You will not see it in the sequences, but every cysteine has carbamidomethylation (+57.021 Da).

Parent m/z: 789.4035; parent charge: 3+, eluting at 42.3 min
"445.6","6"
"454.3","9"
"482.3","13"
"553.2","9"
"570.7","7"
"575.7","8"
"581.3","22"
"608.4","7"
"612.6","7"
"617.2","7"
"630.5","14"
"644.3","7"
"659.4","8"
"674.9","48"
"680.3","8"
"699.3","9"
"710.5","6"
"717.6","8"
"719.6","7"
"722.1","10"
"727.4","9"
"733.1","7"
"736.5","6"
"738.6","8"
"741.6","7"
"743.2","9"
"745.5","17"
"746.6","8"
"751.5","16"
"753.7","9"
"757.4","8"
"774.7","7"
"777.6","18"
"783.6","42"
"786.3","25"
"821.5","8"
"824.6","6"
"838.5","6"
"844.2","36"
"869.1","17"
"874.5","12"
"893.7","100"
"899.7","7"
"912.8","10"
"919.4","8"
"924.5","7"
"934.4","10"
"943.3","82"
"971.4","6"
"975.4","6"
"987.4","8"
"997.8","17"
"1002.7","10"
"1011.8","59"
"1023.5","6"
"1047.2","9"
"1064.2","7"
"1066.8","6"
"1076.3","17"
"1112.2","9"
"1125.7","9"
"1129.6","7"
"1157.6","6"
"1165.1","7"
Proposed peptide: GGTEHVVDEVERAIEDSLGVVR (99%)
PTMs: none | Calculated mass: 2365.1874 Da | Error: +0.6 ppm | Explained intensity: 67% | Bond coverage: 15 of 21 | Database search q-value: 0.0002 | Neutral mass: 2365.189 Da | Order not shown by the fragments: E11-I14, L18-G19, V21-R22
Marked peaks:
a5	454.3
b5	482.3
b6	581.3
y6	630.5
y18^3	674.9
b7	680.3
y13^2	722.1
y7	745.5
y7 isotope	746.6
y20^3	751.5
precursor-18^3	783.6
y14^2	786.3
y15^2	844.2
b16^2	869.1
y8	874.5
y16^2	893.7
b17^2	912.8
b9	924.5
y17^2	943.3
b19^2	997.8
y18-18^2	1002.7
y18^2	1011.8
b10	1023.5
b20^2	1047.2
y19^2	1076.3

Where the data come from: Sample details: run type: fraction series; organism: Candidatus Nanohaloarchaeum antarcticus with Halorubrum lacusprofundi (enrichment co-culture); material: cells (whole cell protein extract); extract: SDS-PAGE gel slice, in-gel trypsin digest; fraction: gel slice 95-175 kDa. Proteolytic enzyme: trypsin. These spectra were measured on Orbitrap Fusion Lumos. Fragment masses are of low resolution, good to about 0.5 m/z.